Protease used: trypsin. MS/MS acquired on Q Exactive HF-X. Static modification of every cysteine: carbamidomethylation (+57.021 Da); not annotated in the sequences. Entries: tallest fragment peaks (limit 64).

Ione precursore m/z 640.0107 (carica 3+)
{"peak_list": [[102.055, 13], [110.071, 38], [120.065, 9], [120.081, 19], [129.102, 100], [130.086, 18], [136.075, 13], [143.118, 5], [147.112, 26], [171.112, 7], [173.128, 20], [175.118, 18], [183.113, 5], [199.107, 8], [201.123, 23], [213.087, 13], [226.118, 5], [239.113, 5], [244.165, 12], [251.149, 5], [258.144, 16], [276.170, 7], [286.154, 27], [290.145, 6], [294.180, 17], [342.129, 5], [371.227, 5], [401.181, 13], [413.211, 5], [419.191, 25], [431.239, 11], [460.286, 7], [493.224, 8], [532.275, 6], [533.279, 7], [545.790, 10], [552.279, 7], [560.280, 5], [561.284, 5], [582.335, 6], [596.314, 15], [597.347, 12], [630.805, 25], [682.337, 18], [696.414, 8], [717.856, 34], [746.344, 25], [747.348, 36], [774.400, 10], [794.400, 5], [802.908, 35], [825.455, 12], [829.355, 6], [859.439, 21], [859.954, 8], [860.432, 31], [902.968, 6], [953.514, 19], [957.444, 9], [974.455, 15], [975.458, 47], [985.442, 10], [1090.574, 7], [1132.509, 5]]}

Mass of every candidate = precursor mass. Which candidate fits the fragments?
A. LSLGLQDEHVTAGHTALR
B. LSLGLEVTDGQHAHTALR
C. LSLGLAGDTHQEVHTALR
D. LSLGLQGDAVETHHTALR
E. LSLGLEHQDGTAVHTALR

Answer: C

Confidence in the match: 0.99
Peak annotations: {"immonium E": 102.055, "immonium H": 110.071, "a2": 173.128, "y1": 175.118, "b2-H2O": 183.113, "b2": 201.123, "SLG internal": 258.144, "b4": 371.227, "y4": 460.286, "y9++": 545.790, "y10++": 596.314, "y5": 597.347, "y12++": 682.337, "y6": 696.414, "y13++": 717.856, "y14++": 774.400, "y15-NH3++": 794.400, "y15++": 802.908, "y7": 825.455, "y17++": 902.968, "y8": 953.514, "y9": 1090.574}